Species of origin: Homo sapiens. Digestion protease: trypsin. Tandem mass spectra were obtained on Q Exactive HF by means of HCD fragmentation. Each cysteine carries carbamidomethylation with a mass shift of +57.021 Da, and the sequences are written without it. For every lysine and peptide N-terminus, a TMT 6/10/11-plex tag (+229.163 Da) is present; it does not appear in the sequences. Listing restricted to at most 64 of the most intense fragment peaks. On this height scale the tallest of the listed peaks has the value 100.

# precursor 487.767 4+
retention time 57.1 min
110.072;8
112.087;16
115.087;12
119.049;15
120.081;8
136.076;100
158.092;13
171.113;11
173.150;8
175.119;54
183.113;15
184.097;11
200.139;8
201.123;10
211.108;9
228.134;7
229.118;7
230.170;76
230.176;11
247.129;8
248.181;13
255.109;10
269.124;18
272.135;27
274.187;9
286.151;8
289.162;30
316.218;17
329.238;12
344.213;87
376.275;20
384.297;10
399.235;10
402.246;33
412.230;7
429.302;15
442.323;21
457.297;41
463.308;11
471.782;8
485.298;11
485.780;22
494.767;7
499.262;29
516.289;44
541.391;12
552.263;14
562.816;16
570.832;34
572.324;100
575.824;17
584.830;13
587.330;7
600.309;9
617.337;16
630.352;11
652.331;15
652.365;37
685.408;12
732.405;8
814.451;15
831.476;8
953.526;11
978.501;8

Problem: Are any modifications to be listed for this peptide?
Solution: None.

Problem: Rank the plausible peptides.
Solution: NLDIERPTYTNLNR
ID confidence: 99%

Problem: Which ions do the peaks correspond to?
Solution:
y1: 175.119
y2: 289.162
y3: 402.246
y4: 516.289
y5: 617.337
y8: 978.501
b1: 344.213
b2: 457.297
b3: 572.324
b4: 685.408
b5: 814.451
b6²⁺: 485.780
b8²⁺: 584.830
y1-NH3: 158.092
y2-NH3: 272.135
y4-NH3: 499.262
y5-NH3: 600.309
b6-NH3: 953.526
b8-H2O²⁺: 575.824
a1: 316.218
a2: 429.302
int. NL-CO: 200.139
int. LD-CO: 201.123
int. NL: 228.134
int. LD: 229.118
int. ER: 286.151
int. IER: 399.235
imm(R-NH3): 112.087
imm(Y): 136.076
whole tag: 230.170

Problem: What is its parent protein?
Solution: Tubulin alpha-1A chain (TUBA1A, Q71U36), residues 216 to 229 (other genes whose proteins hold it: 7).

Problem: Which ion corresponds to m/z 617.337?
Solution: It is y5 at m/z 617.337: the last 5 residues (TNLNR), charge 1+.

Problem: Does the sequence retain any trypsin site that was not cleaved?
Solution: Count: 0.

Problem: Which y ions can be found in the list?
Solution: y1, y2, y3, y4, y5 and y8.